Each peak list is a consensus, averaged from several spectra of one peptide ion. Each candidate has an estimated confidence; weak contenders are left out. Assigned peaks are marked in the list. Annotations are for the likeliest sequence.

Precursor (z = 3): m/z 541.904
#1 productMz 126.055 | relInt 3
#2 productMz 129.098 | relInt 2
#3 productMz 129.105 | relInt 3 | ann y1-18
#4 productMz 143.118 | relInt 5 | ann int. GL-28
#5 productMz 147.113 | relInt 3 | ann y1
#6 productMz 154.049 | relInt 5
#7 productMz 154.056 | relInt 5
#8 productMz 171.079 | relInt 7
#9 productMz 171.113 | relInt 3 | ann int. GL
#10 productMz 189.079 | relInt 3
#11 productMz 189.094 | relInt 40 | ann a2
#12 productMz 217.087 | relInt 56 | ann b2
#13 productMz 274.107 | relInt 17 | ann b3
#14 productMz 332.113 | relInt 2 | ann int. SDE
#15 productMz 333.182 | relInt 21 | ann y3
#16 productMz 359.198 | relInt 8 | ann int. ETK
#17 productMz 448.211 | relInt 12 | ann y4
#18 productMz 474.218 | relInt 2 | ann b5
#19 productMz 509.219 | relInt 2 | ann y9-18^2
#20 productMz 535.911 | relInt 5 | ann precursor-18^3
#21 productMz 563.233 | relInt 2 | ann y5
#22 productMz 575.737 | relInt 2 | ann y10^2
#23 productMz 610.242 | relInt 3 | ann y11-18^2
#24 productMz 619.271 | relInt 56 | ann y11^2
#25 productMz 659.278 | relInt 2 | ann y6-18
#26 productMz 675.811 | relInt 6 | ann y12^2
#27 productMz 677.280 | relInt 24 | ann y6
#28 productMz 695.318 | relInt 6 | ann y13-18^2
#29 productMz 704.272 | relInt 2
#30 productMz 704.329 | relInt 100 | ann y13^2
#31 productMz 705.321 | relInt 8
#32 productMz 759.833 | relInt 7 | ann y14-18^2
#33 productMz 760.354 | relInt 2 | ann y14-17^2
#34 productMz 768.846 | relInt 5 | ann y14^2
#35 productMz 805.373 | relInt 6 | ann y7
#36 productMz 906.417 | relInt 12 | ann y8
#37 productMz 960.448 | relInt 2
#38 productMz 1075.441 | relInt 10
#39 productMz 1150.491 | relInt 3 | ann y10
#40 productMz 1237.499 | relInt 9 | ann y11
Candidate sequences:
1. SEGLSDETKNDDGEK	0.99
PTMs: none | Calculated mass: 1622.6908 Da | Intensity explained: 90% | Bond coverage: 12 of 14

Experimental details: Source organism: Zea mays. The fragments were produced by CID.